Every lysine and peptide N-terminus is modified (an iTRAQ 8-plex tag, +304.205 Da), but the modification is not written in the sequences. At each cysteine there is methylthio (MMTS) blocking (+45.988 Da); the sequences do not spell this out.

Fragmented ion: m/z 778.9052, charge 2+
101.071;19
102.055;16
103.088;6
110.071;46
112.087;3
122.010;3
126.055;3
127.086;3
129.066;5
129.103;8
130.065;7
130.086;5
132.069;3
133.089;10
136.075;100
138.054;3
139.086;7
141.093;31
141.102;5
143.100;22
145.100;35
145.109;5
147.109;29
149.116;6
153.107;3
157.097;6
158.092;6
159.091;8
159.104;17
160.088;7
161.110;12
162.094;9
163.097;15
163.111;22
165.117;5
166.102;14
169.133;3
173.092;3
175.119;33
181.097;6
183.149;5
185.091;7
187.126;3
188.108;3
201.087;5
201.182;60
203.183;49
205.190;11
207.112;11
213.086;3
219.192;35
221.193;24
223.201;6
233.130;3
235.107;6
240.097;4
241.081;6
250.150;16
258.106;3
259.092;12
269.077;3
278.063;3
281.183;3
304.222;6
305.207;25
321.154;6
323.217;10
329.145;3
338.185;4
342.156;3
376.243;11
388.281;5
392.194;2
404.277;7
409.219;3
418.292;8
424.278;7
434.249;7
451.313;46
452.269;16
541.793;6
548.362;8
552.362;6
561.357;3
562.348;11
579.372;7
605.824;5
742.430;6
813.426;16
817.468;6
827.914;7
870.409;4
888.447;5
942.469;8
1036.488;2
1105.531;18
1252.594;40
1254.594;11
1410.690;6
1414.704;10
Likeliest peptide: FYEGSFIAYR (prob. 0.90)
Chemical formula: C68[13C]7H105N16[15N]O19 | Bonds covered: 7 of 9 | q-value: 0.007 | Measured neutral mass: 1555.796 Da
Peak annotations:
Imm-E 102.055
Imm-R-NH3 112.087
Imm-Y 136.075
y1-NH3 158.092
y1 175.119
y2-NH3 321.154
y2 338.185
y3-NH3 392.194
y3 409.219
y7 813.426
b5 888.447
y8 942.469
y9 1105.531

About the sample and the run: Material from Trichinella pseudospiralis was analysed. ES proteins digested enzymatically, labelled with iTRAQ (113/117 USA, 114/118 AUS, 115/119 RUS), pooled and fractionated; LC-MS/MS on Q Exactive. Sample details: material: excretory-secretory products of muscle larvae; time: muscle larva stage; isolates mixed: USA, Australia, Russia (2 channels each). Proteolytic enzyme: trypsin. Note that the instrument was Q Exactive.